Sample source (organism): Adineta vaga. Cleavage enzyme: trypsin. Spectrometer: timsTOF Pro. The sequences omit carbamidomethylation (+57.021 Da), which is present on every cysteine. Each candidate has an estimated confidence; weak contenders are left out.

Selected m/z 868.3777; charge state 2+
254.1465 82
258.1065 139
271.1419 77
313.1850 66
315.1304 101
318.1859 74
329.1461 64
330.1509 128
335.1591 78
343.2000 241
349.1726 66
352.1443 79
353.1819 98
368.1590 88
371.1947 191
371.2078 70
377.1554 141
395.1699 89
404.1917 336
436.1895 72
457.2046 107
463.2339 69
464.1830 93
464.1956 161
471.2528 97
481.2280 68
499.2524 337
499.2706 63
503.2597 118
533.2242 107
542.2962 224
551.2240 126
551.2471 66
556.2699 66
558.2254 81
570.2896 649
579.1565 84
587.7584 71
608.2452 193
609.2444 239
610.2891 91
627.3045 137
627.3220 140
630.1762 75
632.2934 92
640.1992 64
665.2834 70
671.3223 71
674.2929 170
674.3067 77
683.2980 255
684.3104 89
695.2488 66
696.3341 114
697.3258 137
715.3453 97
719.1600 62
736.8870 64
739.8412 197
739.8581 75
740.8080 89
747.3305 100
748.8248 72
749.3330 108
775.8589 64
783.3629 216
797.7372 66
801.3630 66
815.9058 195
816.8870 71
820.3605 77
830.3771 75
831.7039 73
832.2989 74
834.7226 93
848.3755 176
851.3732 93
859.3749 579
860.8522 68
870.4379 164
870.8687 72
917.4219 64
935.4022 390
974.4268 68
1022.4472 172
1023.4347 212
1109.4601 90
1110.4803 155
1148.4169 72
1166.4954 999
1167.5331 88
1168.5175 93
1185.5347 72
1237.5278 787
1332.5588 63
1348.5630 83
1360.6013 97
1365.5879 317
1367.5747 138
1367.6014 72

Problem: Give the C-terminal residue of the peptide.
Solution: Arginine, i.e. R.

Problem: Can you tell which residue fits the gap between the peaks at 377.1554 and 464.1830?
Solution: The peaks are 87.0276 apart, matching serine (S) with residue mass 87.0320.

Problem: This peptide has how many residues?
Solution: The peptide has 18 residues.

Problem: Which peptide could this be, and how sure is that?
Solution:
1) (-17.03)-QQHSSGPGGSFGYSSGGR: near certain, 99%

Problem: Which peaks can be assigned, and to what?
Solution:
m/z 463.2339: y5
m/z 683.2980: y7
m/z 830.3771: y8
m/z 917.4219: y9
m/z 974.4268: y10
m/z 1185.5347: y13
m/z 748.8248: y16^2+
m/z 377.1554: b3
m/z 464.1830: b4
m/z 551.2240: b5
m/z 608.2452: b6
m/z 1110.4803: b12
m/z 1167.5331: y13-H2O
m/z 1168.5175: y13-NH3
m/z 859.3749: parent-H2O^2+
m/z 749.3330: y16^2+ isotope

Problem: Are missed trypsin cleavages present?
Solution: No missed cleavages.

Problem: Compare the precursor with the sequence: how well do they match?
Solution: Referenced to the computed m/z of 868.3746, the error is +3.6 ppm.